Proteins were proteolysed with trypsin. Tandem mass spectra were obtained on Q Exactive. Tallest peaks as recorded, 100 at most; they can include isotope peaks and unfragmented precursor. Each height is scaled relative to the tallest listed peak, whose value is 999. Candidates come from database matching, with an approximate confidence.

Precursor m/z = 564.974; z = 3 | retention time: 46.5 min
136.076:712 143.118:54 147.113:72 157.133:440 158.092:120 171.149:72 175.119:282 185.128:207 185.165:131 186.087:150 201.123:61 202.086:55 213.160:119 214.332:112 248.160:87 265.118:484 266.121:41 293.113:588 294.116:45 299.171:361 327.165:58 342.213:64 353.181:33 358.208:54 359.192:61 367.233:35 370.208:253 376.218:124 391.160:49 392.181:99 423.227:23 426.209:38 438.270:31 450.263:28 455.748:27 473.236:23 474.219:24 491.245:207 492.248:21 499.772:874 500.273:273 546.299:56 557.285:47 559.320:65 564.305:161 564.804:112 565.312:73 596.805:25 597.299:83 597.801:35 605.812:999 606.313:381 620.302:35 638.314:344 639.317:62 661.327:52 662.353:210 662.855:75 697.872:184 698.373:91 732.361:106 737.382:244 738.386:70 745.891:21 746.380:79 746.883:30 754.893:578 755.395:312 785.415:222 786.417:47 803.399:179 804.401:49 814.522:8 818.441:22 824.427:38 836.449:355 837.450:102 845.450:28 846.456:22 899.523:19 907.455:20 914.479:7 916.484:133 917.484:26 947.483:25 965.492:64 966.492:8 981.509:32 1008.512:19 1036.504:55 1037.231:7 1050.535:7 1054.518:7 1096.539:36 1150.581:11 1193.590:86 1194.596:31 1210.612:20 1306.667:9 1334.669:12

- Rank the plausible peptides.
  1. AINAIPDGRPEAIAER (0.99)

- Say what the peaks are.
  157.13 a2, 158.09 y1-NH3, 175.12 y1, 185.13 b2, 186.09 int(NA), 299.17 b3, 342.21 a4, 353.18 b4-NH3, 370.21 b4, 426.21 int(PDGR), 499.77 y9++, 500.27 y9++ isotope, 557.29 y10++, 559.32 y5, 596.81 y11-H2O++, 597.30 y11-NH3++, 597.80 y11-NH3++ isotope, 605.81 y11++, 606.31 y11++ isotope, 662.35 y12++, 662.86 y12++ isotope, 697.87 y13++, 698.37 y13++ isotope, 745.89 y14-H2O++, 746.38 y14-NH3++, 746.88 y14-NH3++ isotope, 754.89 y14++, 755.40 y14++ isotope, 785.42 y7, 786.42 y7 isotope, 981.51 y9-NH3, 1096.54 y10-NH3, 1193.59 y11-NH3, 1194.60 y11-NH3 isotope, 1210.61 y11, 1306.67 y12-NH3